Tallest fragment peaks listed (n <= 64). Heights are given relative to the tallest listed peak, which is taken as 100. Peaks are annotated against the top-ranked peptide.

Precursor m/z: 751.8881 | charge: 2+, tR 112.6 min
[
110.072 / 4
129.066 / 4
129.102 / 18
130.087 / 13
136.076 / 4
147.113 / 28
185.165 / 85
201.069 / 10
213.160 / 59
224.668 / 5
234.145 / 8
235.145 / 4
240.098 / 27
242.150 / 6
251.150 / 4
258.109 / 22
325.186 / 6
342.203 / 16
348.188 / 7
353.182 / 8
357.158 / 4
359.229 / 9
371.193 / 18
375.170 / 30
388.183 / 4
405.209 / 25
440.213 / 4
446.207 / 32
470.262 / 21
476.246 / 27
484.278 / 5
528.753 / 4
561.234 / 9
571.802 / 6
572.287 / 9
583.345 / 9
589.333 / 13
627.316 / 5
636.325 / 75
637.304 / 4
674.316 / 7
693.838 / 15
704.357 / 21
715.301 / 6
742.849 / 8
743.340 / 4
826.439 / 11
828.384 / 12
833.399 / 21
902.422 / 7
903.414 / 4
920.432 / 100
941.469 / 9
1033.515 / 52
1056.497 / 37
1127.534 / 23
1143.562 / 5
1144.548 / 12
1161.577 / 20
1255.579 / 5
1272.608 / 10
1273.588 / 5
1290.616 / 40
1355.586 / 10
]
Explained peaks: internal AG = 129.066; y(1)-H2O = 129.102; y(1)-NH3 = 130.087; y(1) = 147.113; a(2) = 185.165; b(2) = 213.160; y(2) = 234.145; internal EQ-H2O = 240.098; internal QL = 242.150; internal EQ = 258.109; b(3) = 342.203; y(3) = 348.188; internal IEQ-H2O = 353.182; internal IEQ = 371.193; y(4)-NH3 = 388.183; y(4) = 405.209; b(4) = 470.262; y(5) = 476.246; internal IEQL = 484.278; y(11)-H2O 2+ = 572.287; b(5) = 583.345; y(6) = 589.333; y(12)-NH3 2+ = 637.304; y(13)-NH3 2+ = 693.838; y(7) = 704.357; y(8) = 833.399; y(9)-H2O = 902.422; y(9)-NH3 = 903.414; y(9) = 920.432; y(10) = 1033.515; y(11)-H2O = 1143.562; y(11)-NH3 = 1144.548; y(11) = 1161.577; y(12)-H2O = 1272.608; y(12)-NH3 = 1273.588; y(12) = 1290.616
ID: VIEQLSEDLAGNSK (0.99)
Modified residues: none
Calculated mass: 1501.7624 Da
Mass error: -0.5 ppm
Backbone bonds with an ion: 12 of 13
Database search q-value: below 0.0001
Precursor neutral mass: 1501.762 Da
Probable co-eluting peptide: DDERAQLLDAC[Nethylmaleimide]K, charge 2, m/z 751.35; its peaks: y(2) = 375.170; y(3) = 446.207; y(4) = 561.234; y(5) = 674.316; b(6) = 715.301; b(7) = 828.384; b(8) = 941.469; b(9) = 1056.497; b(10) = 1127.534; b(11) = 1355.586

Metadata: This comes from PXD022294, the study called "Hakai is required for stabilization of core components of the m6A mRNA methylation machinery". Origin (species): Drosophila melanogaster. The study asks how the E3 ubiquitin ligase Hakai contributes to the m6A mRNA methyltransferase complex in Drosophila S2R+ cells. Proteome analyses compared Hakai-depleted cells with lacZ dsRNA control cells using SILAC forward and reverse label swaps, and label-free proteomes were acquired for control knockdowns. The sample: strain: S2R+; material: cells; genotype: control knockdown (lacZ dsRNA). The digesting enzyme was trypsin. Note that the data were acquired on Q Exactive Plus with HCD fragmentation.